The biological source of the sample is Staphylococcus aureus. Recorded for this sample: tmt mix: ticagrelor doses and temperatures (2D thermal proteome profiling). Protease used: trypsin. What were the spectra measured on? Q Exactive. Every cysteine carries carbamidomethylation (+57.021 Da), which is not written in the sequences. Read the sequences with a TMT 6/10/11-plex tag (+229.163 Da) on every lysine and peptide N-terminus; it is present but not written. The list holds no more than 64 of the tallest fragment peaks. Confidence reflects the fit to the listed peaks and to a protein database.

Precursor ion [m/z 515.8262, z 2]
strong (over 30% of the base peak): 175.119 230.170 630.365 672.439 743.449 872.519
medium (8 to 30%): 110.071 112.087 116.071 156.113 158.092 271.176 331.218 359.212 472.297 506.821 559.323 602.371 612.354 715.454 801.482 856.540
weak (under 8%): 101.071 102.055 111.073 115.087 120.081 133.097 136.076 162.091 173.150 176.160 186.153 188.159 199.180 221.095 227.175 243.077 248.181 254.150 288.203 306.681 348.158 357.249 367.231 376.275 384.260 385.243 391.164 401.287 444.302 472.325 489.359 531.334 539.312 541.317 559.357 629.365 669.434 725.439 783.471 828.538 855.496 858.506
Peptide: ELSALLR
Reliability: 55%
Alternatives: ELASLLR (prob. 20%)
The order of two neighbouring residues is in doubt.
Precursor neutral mass: 1029.638 Da
Annotation for the first candidate: 630.37 = b4; 175.12 = y1; 743.45 = b5; 230.17 = whole tag; 672.44 = y6; 359.21 = b1; 559.32 = b3; 158.09 = y1-NH3; 271.18 = y2-NH3; 612.35 = b4-H2O; 331.22 = a1; 715.45 = a5; 602.37 = a4; 472.30 = b2; 856.54 = b6; 112.09 = immonium R-NH3; 506.82 = parent-H2O(2+); 541.32 = b3-H2O; 444.30 = a2; 288.20 = y2; 559.36 = y5; 384.26 = y3-NH3; 102.06 = immonium E; 385.24 = internal-LSAL; 199.18 = internal-LL-CO; 472.33 = y4; 401.29 = y3; 828.54 = a6; 227.18 = internal-LL; 531.33 = a3; 725.44 = b5-H2O